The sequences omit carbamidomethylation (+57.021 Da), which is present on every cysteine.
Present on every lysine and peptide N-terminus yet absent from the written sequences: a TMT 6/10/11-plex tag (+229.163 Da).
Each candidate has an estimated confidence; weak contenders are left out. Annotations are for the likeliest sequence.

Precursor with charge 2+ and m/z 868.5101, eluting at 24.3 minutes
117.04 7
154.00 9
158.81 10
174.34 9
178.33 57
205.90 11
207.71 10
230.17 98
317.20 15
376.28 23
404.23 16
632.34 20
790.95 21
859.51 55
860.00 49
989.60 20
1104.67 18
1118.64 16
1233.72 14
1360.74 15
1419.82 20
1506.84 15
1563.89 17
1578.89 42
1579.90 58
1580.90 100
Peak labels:
- y(1), 376.28
- y(5), 1104.67
- y(6), 1233.72
- y(8), 1419.82
- b(1), 317.20
- b(2), 404.23
- b(4), 632.34
- b(5), 989.60
- b(6), 1118.64
- b(8), 1360.74
- prec-H2O²⁺, 859.51
- prec-NH3²⁺, 860.00
- tag ion, 230.17
Ranked matches:
#1 SSVEKENQK	99%
Modified residues: only the fixed ones | Bond coverage: 7 of 8 | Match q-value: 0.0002 | Organism: Homo sapiens | Precursor neutral mass: 1735.006 Da | Order not fixed by the main ion series: N7-Q8

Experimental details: The sample material stems from Homo sapiens. The digesting enzyme was trypsin. Note that the data were acquired on Orbitrap Fusion Lumos with HCD fragmentation.